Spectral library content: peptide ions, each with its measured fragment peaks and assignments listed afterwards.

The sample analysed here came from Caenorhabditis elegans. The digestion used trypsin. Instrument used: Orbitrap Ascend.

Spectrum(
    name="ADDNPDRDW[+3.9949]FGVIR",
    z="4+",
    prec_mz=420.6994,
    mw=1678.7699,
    MZ=[444.293,146.060,288.203,591.361,501.242,120.081,175.119,141.066,387.271,174.055,187.071,275.118,577.291,845.338,730.311,159.076,185.056,632.825,674.289,615.284,302.098,271.176,120.044,327.173,458.691,184.076,337.648,129.102,623.821,470.273,916.373,713.285,230.077,231.061,416.142,371.120,484.214,203.066,577.236,143.118,828.314,120.570,289.162,598.257,450.179,291.119,158.092,345.104,373.702,634.315,670.370,856.306,115.086,462.209,899.349,586.295,251.124,697.311,353.109,483.230,156.113,143.480,155.081,689.845],
    I=[1.00,0.54,0.52,0.48,0.43,0.31,0.30,0.29,0.24,0.22,0.21,0.21,0.20,0.17,0.17,0.17,0.15,0.14,0.13,0.12,0.11,0.10,0.10,0.10,0.10,0.10,0.10,0.09,0.09,0.09,0.09,0.08,0.08,0.08,0.07,0.07,0.07,0.06,0.06,0.05,0.05,0.05,0.05,0.05,0.05,0.05,0.05,0.05,0.04,0.04,0.04,0.04,0.04,0.04,0.04,0.04,0.04,0.04,0.04,0.04,0.04,0.04,0.03,0.03],
    assignment=["y4","","y2","y5","","immonium F","y1","","y3","","b2","","","","","a2","","y10²⁺","internal-PDRDW[+3.9949]","","b3","y2-NH3","","","","","","","y10-H2O²⁺","","","","internal-DN","internal-DD","b4","","internal-PDRD","internal-DD-CO","internal-DRDW[+3.9949]","","","","","","b8²⁺","","y1-NH3","internal-DDN","","","","","","internal-RDW[+3.9949]","b8","","","","","internal-NPDR","","","","y11²⁺"]
)
Match probability: 90%